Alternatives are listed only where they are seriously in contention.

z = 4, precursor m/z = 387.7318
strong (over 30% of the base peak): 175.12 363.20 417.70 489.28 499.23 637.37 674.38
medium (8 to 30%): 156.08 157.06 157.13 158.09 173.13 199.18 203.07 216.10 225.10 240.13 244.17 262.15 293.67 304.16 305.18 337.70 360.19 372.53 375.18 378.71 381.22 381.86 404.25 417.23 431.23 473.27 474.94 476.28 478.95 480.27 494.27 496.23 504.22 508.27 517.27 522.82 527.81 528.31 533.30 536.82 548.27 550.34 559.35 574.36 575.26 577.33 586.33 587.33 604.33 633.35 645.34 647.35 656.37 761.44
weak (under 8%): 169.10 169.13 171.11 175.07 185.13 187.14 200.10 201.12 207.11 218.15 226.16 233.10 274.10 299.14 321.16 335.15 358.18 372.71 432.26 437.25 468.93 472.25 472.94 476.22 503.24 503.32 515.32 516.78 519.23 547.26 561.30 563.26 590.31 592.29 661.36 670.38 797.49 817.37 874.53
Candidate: LARYNKKPTITSR (99%)
Formula: C68H118N22O19
Share of listed intensity explained: 22%
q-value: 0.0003
Neutral mass: 1546.898 Da
What each peak is:
157.13	a2
158.09	y1-17
175.12	y1
185.13	b2
262.15	y2
337.70	y6(2+)
363.20	y3
476.28	y4
478.95	y12(3+)
527.81	b9-18(2+)
528.31	b9-17(2+)
536.82	b9(2+)
577.33	y5
656.37	y6-18
674.38	y6
874.53	b7

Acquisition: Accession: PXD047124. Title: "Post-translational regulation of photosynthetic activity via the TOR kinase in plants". The sample was sourced from Nicotiana benthamiana. Agroinfiltrated leaves; biotin-labelled proteins enriched on streptavidin beads, or GFP-fusions immunoprecipitated with anti-GFP nanobody beads; on-bead or S-trap trypsin digestion; C18 nanoLC, Q Exactive Plus positive mode, top-10 DDA. The sample: material: leaf; treatment: vehicle (DMSO). The digestion used trypsin. Frag. method: HCD.